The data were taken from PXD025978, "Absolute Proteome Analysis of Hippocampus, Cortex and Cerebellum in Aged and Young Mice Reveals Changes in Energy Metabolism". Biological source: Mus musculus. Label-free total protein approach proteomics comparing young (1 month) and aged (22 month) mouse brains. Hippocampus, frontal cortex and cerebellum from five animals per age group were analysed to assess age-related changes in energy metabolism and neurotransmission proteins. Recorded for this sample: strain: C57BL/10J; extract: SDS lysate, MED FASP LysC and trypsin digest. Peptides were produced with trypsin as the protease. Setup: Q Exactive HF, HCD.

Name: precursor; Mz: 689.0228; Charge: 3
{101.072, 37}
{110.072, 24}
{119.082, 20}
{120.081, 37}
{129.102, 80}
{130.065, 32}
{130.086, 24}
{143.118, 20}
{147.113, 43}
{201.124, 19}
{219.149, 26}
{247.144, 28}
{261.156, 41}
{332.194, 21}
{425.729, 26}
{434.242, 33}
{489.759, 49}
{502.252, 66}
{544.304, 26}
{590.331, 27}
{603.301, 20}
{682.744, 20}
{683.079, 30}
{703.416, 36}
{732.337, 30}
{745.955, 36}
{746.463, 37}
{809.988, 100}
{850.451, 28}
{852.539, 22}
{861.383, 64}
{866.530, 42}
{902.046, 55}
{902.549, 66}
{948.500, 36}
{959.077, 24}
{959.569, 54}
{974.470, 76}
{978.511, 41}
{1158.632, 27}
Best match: PLHELIM[Oxidation]QLLEETPEEK
Posterior probability: 0.99
Alternative assignments: none found
Mods: oxidation on M7; Theoretical neutral mass: 2064.0449 Da; Matched intensity: 44%; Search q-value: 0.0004; Protein: Platelet-activating factor acetylhydrolase IB subunit alpha2 (Pafah1b2, Q61206); Organism: Mus musculus; Observed mass: 2064.047 Da; Order not shown by the fragments: P1-L5, P14-E16
Annotated peaks:
ion	m/z
y1	147.113
y4	502.252
y5	603.301
y6	732.337
y7	861.383
y8	974.470
b5	590.331
b6	703.416
b7	850.451
b7++	425.729
b8	978.511
b8++	489.759
y1-H2O	129.102
y1-NH3	130.086
imm Q	101.072
imm H	110.072